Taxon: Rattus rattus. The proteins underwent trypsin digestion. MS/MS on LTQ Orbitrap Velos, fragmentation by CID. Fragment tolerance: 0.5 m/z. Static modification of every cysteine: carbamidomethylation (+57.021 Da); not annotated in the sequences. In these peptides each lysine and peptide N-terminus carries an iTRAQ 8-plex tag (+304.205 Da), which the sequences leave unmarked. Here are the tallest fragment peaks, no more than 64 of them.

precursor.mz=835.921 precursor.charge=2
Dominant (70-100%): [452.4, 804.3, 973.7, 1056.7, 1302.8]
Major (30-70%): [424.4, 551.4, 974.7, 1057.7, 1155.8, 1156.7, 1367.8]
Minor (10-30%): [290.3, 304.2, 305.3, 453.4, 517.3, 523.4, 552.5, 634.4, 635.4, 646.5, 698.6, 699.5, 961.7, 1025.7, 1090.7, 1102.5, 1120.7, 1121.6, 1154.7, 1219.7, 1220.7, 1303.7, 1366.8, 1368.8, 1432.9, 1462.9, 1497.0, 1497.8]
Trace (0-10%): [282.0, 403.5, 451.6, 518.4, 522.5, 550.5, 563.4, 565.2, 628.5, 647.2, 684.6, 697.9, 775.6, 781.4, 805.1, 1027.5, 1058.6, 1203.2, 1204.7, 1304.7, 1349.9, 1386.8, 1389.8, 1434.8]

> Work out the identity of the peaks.
290.3 is y(2) +DR, 403.5 is y(3) +I, 517.3 is y(4) +N, 646.5 is y(5) +E, 775.6 is y(6) +E, 973.7 is y(8) +PT, 1120.7 is y(9) +M(ox), 1219.7 is y(10) +V, 452.4 is b(1) +F, 551.4 is b(2) +V, 698.6 is b(3) +M(ox), 1025.7 is b(6) +PTE, 1154.7 is b(7) +E, 1497.0 is b(10) +NID, 628.5 is y(5)-H2O, 424.4 is a(1), 523.4 is a(2), 453.4 is b(1) 13C, 518.4 is y(4) 13C, 552.5 is b(2) 13C, 699.5 is b(3) 13C, 974.7 is y(8) 13C, 1121.6 is y(9) 13C, 1220.7 is y(10) 13C, 1497.8 is b(10) 13C

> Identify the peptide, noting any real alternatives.
FVM(ox)PTEENIDR, 99%

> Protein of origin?
Sec1 family domain-containing protein 1 (Scfd1, Q62991, Rattus norvegicus), residues 86 to 96.

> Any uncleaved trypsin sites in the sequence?
There are none.